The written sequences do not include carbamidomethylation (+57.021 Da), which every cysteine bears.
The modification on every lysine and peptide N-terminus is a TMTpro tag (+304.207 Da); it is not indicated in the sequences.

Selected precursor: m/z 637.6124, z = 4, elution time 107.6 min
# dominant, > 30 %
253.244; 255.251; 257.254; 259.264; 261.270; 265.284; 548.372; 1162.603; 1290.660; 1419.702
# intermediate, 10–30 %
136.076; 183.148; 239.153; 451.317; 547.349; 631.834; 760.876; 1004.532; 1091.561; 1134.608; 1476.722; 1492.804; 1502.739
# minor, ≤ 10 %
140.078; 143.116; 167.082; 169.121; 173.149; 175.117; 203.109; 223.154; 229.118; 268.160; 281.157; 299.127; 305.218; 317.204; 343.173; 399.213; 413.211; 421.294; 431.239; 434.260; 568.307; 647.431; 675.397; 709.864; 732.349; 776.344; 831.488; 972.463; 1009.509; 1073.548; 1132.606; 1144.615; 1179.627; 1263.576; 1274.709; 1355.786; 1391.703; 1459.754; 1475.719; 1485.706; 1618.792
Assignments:
y1 451.317
y2 548.372
b11++ 760.876
b6 1004.532
b7-H2O 1073.548
b7 1091.561
a8 1134.608
b8 1162.603
b9 1290.660
a10 1391.703
b10 1419.702
b11-H2O 1502.739
Rank 1: RLEGEDSAQETPIGLVPK (confidence 99%)
Modifications: only the fixed ones
Theoretical neutral mass: 2546.4201 Da
Bonds covered: 8 of 17
Measured neutral mass: 2546.420 Da
Order taken from the database: R1-D6, P12-V16

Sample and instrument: Sample from Cricetulus griseus. Recorded for this sample: run type: fraction series; strain: CHO-K1 GS; material: cells; extract: tryptic peptides, high pH reversed-phase fraction; fraction: fraction 2. Peptides were generated by digestion with trypsin. Recorded on timsTOF Pro.